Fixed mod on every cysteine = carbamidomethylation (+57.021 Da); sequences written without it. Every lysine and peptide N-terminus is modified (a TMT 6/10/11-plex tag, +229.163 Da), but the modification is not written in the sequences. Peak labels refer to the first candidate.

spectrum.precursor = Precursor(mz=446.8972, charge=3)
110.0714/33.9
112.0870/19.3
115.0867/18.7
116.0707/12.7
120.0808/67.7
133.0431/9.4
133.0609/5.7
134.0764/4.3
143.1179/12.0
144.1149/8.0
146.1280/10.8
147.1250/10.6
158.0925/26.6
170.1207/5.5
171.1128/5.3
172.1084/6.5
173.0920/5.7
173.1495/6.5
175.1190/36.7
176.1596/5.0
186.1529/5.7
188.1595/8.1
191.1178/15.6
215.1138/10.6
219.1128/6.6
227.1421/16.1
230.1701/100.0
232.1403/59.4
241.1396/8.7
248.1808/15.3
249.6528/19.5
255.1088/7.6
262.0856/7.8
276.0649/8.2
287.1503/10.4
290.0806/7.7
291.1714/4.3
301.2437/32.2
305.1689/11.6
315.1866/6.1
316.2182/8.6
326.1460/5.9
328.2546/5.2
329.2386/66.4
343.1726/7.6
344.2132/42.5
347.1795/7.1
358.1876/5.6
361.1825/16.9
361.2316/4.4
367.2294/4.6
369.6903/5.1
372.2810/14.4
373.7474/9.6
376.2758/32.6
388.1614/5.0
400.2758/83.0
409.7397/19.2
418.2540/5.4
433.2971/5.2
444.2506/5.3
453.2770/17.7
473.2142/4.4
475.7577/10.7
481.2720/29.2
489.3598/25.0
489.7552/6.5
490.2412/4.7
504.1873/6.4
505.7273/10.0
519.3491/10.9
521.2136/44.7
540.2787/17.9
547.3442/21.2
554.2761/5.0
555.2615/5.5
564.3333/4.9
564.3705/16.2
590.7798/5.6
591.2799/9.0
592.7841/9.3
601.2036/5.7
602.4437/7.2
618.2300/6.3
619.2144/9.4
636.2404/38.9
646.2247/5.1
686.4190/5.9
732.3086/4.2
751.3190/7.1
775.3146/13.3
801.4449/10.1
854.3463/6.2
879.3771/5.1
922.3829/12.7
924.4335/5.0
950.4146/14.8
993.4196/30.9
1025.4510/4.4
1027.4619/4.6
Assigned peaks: tag ion 230.1701; b2 400.2758; F immonium 120.0808; b1 329.2386; y2 232.1403; y4 521.2136; y5 636.2404; y1 175.1190; a1 301.2437; y8-NH3 993.4196; y1-NH3 158.0925; b3 547.3442; R-NH3 immonium 112.0870; b5^2 409.7397; y3 361.1825; internal AF-CO 191.1178; a2 372.2810; y6-NH3 775.3146; y7-NH3 922.3829; a3 519.3491; y2-NH3 215.1138; b5-NH3 801.4449; y8^2 505.7273; y5-NH3 619.2144; C(cam) immonium 133.0431; internal DC 276.0649; internal CE-CO 262.0856; internal CE 290.0806; y3-H2O 343.1726; internal AF 219.1128; b6^2 489.7552; y4-NH3 504.1873; y5-H2O 618.2300; b4-NH3 686.4190; y6-NH3^2 388.1614; b7^2 554.2761; internal AFRD 490.2412
Peptide: VAFRDCEGR
Confidence: near certain
PTMs: only the fixed ones
Chemical formula: C53[13C]4H92N17[15N]O17S
Theoretical neutral mass: 1337.6713 Da
Matched intensity: 57%
Bonds covered: 8 of 8
Species: Mus musculus
Observed mass: 1337.670 Da
Residues whose order the peaks leave open: none

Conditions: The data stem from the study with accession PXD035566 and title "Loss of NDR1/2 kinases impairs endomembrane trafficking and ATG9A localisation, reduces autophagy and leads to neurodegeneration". Species of origin: Mus musculus. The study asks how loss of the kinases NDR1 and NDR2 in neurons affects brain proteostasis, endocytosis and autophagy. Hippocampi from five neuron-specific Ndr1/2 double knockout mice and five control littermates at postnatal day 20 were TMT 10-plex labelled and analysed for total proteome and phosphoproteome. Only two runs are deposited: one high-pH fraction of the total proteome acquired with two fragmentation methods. Conditions of this sample: strain: C57BL/6J background; material: hippocampus; time: postnatal day 20; extract: total proteome (phospho-enrichment flow-through), high-pH reversed-phase fraction; tmt mix: 5 control and 5 Ndr1/2 double knockout hippocampi; fraction: high-pH fraction 4. The digesting enzyme was trypsin. Setup: Orbitrap Eclipse, HCD.